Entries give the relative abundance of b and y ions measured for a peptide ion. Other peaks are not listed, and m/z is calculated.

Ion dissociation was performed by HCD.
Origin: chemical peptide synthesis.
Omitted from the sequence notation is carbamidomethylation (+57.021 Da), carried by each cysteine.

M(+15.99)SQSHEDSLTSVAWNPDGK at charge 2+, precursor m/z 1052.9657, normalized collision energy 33
147.11 / 4.22 (y1)
204.13 / 35.35 (y2)
235.07 / 3.41 (b2)
319.16 / 10.26 (y3)
363.13 / 4.60 (b3)
416.21 / 100.00 (y4)
450.17 / 3.28 (b4)
530.26 / 30.57 (y5)
566.73 / 2.95 (b10²⁺)
587.22 / 6.19 (b5)
716.27 / 9.17 (b6)
716.34 / 15.37 (y6)
787.37 / 17.52 (y7)
828.39 / 5.40 (y15²⁺)
831.29 / 6.91 (b7)
886.44 / 4.64 (y8)
918.33 / 5.87 (b8)
973.47 / 5.29 (y9)
979.45 / 2.86 (y18²⁺)
1031.41 / 6.17 (b9)
1074.52 / 5.47 (y10)
1132.46 / 6.57 (b10)
1219.49 / 3.13 (b11)
1274.64 / 6.69 (y12)
1318.56 / 4.25 (b12)
1389.60 / 15.60 (b13)
1518.71 / 3.21 (y14)
1575.67 / 4.00 (b14)
1689.72 / 6.99 (b15)

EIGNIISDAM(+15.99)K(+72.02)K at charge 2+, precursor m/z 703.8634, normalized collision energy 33
147.11 / 4.25 (y1)
243.13 / 15.88 (b2)
300.16 / 3.50 (b3)
347.23 / 26.49 (y2)
414.20 / 19.90 (b4)
494.26 / 13.27 (y3)
527.28 / 12.84 (b5)
565.30 / 26.73 (y4)
640.37 / 2.07 (b6)
680.33 / 18.15 (y5)
767.36 / 100.00 (y6)
880.44 / 95.61 (y7)
993.53 / 19.60 (y8)
1107.57 / 7.01 (y9)
1164.59 / 30.15 (y10)

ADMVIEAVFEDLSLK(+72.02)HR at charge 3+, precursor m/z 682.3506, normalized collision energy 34
175.12 / 19.80 (y1)
187.07 / 16.10 (b2)
312.18 / 20.01 (y2)
318.11 / 49.68 (b3)
356.71 / 0.95 (y5²⁺)
417.18 / 14.20 (b4)
470.76 / 2.33 (y7²⁺)
512.29 / 20.28 (y3)
530.26 / 1.84 (b5)
535.29 / 7.22 (y8²⁺)
608.82 / 22.31 (y9²⁺)
625.38 / 15.88 (y4)
658.35 / 10.06 (y10²⁺)
659.31 / 1.08 (b6)
693.87 / 13.05 (y11²⁺)
712.41 / 43.77 (y5)
730.34 / 0.79 (b7)
758.39 / 13.71 (y12²⁺)
814.94 / 11.96 (y13²⁺)
825.49 / 35.11 (y6)
864.47 / 2.74 (y14²⁺)
940.52 / 46.41 (y7)
976.48 / 0.98 (b9)
1069.56 / 57.32 (y8)
1216.63 / 100.00 (y9)
1315.70 / 21.18 (y10)
1386.74 / 16.36 (y11)
1515.78 / 7.79 (y12)
1628.86 / 1.28 (y13)

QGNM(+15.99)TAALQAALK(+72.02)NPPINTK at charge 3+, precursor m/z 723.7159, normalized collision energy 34
147.11 / 15.27 (y1)
181.61 / 2.81 (y3²⁺)
248.16 / 4.28 (y2)
335.20 / 3.49 (y6²⁺)
362.20 / 12.24 (y3)
447.17 / 1.99 (b4)
475.29 / 2.27 (y4)
492.28 / 1.79 (y8²⁺)
548.82 / 1.16 (y9²⁺)
572.34 / 19.56 (y5)
619.25 / 5.75 (b6)
669.39 / 100.00 (y6)
690.29 / 25.85 (b7)
783.44 / 30.37 (y7)
803.37 / 9.41 (b8)
931.43 / 4.07 (b9)
983.55 / 13.62 (y8)
1002.47 / 3.34 (b10)
1073.50 / 6.20 (b11)
1096.64 / 14.07 (y9)
1167.67 / 3.70 (y10)
1186.59 / 7.59 (b12)
1238.71 / 2.44 (y11)

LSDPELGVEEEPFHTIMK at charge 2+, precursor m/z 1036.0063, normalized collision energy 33
147.11 / 18.07 (y1)
201.12 / 6.68 (b2)
278.15 / 30.52 (y2)
316.15 / 23.83 (b3)
391.24 / 10.77 (y3)
413.20 / 7.78 (b4)
492.29 / 26.49 (y4)
542.25 / 37.11 (b5)
629.34 / 31.86 (y5)
655.33 / 23.99 (b6)
680.33 / 4.50 (y11²⁺)
708.85 / 4.06 (y12²⁺)
712.35 / 13.38 (b7)
765.39 / 6.68 (y13²⁺)
776.41 / 7.41 (y6)
811.42 / 9.78 (b8)
873.47 / 78.42 (y7)
878.43 / 24.06 (y15²⁺)
1002.51 / 23.28 (y8)
1069.50 / 2.41 (b10)
1131.55 / 28.27 (y9)
1260.59 / 62.06 (y10)
1359.66 / 24.04 (y11)
1416.68 / 100.00 (y12)
1529.77 / 27.37 (y13)
1658.81 / 5.92 (y14)
1755.86 / 6.57 (y15)

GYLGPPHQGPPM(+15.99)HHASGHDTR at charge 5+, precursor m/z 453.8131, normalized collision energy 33
175.12 / 10.58 (y1)
221.09 / 32.32 (b2)
276.17 / 100.00 (y2)
391.19 / 10.09 (y3)
391.20 / 10.09 (b4)
440.70 / 13.49 (y8²⁺)
509.23 / 13.83 (y9²⁺)
560.92 / 10.79 (y15³⁺)
560.93 / 10.79 (b16³⁺)
593.27 / 16.86 (y16³⁺)
631.28 / 13.65 (y11²⁺)
644.63 / 12.51 (y18³⁺)
672.31 / 22.66 (y6)
679.80 / 10.66 (y12²⁺)
708.32 / 12.12 (y13²⁺)
743.34 / 34.99 (y7)
772.34 / 4.76 (y14²⁺)
880.40 / 15.25 (y8)
889.40 / 8.08 (y16²⁺)
1017.46 / 5.89 (y9)

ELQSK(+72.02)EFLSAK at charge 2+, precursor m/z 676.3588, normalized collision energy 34
147.11 / 51.71 (y1)
218.15 / 25.24 (y2)
243.13 / 17.93 (b2)
305.18 / 70.75 (y3)
418.27 / 38.28 (y4)
565.33 / 49.66 (y5)
694.38 / 66.60 (y6)
894.49 / 37.11 (y7)
981.53 / 100.00 (y8)
1109.58 / 39.16 (y9)

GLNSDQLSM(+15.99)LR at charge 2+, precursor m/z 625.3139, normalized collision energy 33
171.11 / 41.53 (b2)
175.12 / 31.01 (y1)
285.16 / 15.27 (b3)
288.20 / 19.63 (y2)
372.19 / 6.99 (b4)
382.21 / 1.44 (y6²⁺)
435.24 / 15.56 (y3)
487.21 / 4.36 (b5)
522.27 / 100.00 (y4)
615.27 / 2.49 (b6)
635.35 / 63.43 (y5)
728.36 / 2.23 (b7)
763.41 / 57.81 (y6)
878.44 / 46.58 (y7)
965.47 / 54.25 (y8)
1079.52 / 35.13 (y9)

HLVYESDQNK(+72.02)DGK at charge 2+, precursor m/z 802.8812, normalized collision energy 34
147.11 / 4.68 (y1)
204.13 / 18.18 (y2)
251.15 / 100.00 (b2)
319.16 / 10.91 (y3)
350.22 / 26.61 (b3)
513.28 / 5.00 (b4)
519.28 / 14.75 (y4)
633.32 / 12.57 (y5)
642.32 / 5.50 (b5)
729.36 / 1.45 (b6)
761.38 / 9.78 (y6)
844.38 / 5.35 (b7)
876.41 / 7.04 (y7)
963.44 / 18.95 (y8)
972.44 / 2.60 (b8)
1086.49 / 4.93 (b9)
1092.48 / 11.63 (y9)
1255.54 / 30.83 (y10)
1286.60 / 2.14 (b10)
1354.61 / 35.82 (y11)
1401.63 / 2.37 (b11)
1458.65 / 0.93 (b12)
1467.70 / 10.10 (y12)

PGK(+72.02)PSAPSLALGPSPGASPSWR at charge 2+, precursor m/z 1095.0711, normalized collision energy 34
175.12 / 35.64 (y1)
355.20 / 95.90 (b3)
452.25 / 8.28 (b4)
539.28 / 5.69 (b5)
545.28 / 16.17 (y4)
610.32 / 12.90 (b6)
632.32 / 14.17 (y5)
703.35 / 5.33 (y6)
857.43 / 33.79 (y8)
907.49 / 12.07 (b9)
1041.51 / 35.01 (y10)
1098.53 / 84.86 (y11)
1211.62 / 43.90 (y12)
1282.65 / 33.57 (y13)
1395.74 / 7.42 (y14)
1482.77 / 8.36 (y15)
1579.82 / 100.00 (y16)
1650.86 / 9.55 (y17)
1737.89 / 7.20 (y18)
1834.94 / 41.19 (y19)

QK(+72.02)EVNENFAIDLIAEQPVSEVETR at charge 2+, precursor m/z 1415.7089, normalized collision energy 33
175.12 / 13.75 (y1)
276.17 / 18.10 (y2)
329.18 / 11.10 (b2)
458.22 / 22.51 (b3)
504.28 / 18.14 (y4)
720.35 / 20.54 (y6)
916.47 / 100.00 (y8)
1044.53 / 36.72 (y9)
1173.57 / 33.37 (y10)
1244.61 / 98.73 (y11)
1245.61 / 41.70 (b10)
1357.70 / 28.59 (y12)
1470.78 / 17.90 (y13)
1585.81 / 39.55 (y14)
1586.81 / 23.06 (b13)
1698.89 / 12.56 (y15)
1769.93 / 20.70 (y16)
1917.00 / 16.65 (y17)

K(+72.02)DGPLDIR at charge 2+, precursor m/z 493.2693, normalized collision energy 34
175.12 / 57.61 (y1)
288.20 / 100.00 (y2)
403.23 / 11.86 (y3)
516.31 / 13.68 (y4)
698.34 / 23.38 (b6)